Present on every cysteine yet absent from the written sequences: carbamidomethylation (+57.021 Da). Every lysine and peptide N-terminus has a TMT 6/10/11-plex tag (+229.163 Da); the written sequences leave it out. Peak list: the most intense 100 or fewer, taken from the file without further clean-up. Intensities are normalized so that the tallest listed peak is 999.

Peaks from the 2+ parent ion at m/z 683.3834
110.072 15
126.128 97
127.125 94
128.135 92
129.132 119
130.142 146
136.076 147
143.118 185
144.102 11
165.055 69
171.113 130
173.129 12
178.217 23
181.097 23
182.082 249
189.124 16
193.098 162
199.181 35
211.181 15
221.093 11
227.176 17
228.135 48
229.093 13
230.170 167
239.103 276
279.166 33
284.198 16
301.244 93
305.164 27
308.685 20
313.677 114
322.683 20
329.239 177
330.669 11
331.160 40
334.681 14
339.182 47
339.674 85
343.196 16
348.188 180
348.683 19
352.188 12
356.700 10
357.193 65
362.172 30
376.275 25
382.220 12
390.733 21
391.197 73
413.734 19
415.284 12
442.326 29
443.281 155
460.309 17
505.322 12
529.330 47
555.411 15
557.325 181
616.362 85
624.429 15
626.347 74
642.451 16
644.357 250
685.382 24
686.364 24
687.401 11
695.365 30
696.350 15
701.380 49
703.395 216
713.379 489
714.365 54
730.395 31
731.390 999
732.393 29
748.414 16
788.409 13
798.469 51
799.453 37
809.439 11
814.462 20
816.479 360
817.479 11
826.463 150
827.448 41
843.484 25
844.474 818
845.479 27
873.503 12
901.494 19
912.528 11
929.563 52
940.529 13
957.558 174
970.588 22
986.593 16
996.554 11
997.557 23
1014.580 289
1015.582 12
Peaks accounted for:
tag reporter: 126.128
tag reporter: 127.125
tag reporter: 128.135
tag reporter: 129.132
tag reporter: 130.142
imm. Y: 136.076
IG-CO internal: 143.118
IG internal: 171.113
y1: 182.082
LI-CO internal: 199.181
y2-H2O: 221.093
LI internal: 227.176
GLG internal: 228.135
NN internal: 229.093
cleaved tag: 230.170
y2: 239.103
LIG internal: 284.198
a1: 301.244
b1: 329.239
y3: 352.188
y4-H2O: 391.197
a2: 415.284
b2: 443.281
a3: 529.330
b3: 557.325
a4: 616.362
b4-H2O: 626.347
b4: 644.357
a5: 703.395
b5-H2O: 713.379
b5-NH3: 714.365
b5: 731.390
b5 iso1: 732.393
y8: 809.439
a6: 816.479
a6 iso1: 817.479
b6-H2O: 826.463
b6-NH3: 827.448
b6: 844.474
b6 iso1: 845.479
a7: 929.563
b7-NH3: 940.529
b7: 957.558
b8-NH3: 997.557
b8: 1014.580
b8 iso1: 1015.582
Proposed peptides:
1. VNNSSLIGLGY [99%]
Modifications: only the fixed ones
Formula: C58[13C]4H101N14[15N]O19
Matched intensity: 80%
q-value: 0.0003
From protein: Non-selective voltage-gated ion channel VDAC1 (Vdac1, Q60932)
Protein positions: 250-260
Precursor neutral mass: 1364.752 Da

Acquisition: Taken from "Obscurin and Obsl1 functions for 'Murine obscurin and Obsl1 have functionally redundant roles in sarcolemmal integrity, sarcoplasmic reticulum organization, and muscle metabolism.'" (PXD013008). The biological source of the sample is Mus musculus. The sample: run type: fraction series; material: soleus muscle. Protease: trypsin. Fragmentation by HCD; spectra measured on LTQ Orbitrap Elite.